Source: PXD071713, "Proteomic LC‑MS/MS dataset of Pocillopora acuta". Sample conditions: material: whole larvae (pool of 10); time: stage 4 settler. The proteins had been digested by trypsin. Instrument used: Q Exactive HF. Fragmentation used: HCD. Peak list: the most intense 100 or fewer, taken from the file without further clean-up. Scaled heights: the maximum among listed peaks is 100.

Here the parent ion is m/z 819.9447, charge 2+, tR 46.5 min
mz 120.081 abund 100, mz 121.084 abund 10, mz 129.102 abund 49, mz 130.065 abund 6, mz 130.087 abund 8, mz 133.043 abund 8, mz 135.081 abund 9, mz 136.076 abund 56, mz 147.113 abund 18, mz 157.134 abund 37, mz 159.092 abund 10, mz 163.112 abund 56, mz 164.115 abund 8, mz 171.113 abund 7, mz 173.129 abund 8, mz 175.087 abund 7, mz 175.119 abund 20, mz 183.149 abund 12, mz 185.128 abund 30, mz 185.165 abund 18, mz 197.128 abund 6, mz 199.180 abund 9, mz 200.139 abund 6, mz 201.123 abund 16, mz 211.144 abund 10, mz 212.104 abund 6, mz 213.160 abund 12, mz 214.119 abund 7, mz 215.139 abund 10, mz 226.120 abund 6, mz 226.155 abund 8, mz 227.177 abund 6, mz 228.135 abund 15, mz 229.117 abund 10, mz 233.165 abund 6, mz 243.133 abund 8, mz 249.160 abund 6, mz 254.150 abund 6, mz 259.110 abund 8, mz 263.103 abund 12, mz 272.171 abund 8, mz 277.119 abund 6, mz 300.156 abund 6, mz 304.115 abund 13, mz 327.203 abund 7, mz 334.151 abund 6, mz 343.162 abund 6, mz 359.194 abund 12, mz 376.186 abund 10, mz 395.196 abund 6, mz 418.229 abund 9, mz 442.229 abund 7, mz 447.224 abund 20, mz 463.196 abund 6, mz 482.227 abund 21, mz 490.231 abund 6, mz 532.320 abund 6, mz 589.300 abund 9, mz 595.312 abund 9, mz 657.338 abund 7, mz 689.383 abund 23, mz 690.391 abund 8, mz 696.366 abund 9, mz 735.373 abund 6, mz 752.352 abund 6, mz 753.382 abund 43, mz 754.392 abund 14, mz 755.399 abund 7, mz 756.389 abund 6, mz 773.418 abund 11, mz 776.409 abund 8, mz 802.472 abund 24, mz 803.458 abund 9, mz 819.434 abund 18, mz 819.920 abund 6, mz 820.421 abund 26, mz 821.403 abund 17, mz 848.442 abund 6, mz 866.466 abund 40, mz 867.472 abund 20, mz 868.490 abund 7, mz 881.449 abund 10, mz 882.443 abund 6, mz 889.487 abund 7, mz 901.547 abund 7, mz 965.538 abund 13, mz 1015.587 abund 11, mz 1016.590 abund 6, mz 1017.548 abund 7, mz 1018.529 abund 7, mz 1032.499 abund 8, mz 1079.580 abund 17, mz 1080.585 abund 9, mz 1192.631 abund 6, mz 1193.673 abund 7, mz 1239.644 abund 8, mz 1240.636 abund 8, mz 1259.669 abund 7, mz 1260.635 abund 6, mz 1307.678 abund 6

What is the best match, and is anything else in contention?
AIFDLNVIGTISM(ox)TK
Assignment confidence: confident, 99%

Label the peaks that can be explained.
120.081 immonium F, 121.084 immonium F isotope, 129.102 y1-H2O, 130.087 y1-NH3, 147.113 y1, 157.134 a2, 185.128 b2, 327.203 LNV internal, 343.162 DLN internal, 359.194 GTIS internal, 376.186 IFD internal, 395.196 y3, 418.229 y4-CH4SO, 442.229 DLNV internal, 447.224 b4, 482.227 y4, 490.231 FDLN internal, 595.312 y5, 689.383 y7-CH4SO, 690.391 y7-CH4SO isotope, 696.366 y6, 735.373 y7-H2O, 753.382 y7, 754.392 y7 isotope, 755.399 y7 2nd isotope, 756.389 b7-NH3, 773.418 b7, 802.472 y8-CH4SO, 866.466 y8, 867.472 y8 isotope, 868.490 b8-H2O, 965.538 y9, 1079.580 y10, 1080.585 y10 isotope, 1307.678 y12

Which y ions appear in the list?
y1, y3, y4, y5, y6, y7, y8, y9, y10 and y12.

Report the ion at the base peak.
For m/z 120.081, the assignment is immonium F: the immonium ion of phenylalanine.

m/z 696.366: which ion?
m/z 696.366 is y6: the last 6 residues (TISMTK), charge 1+.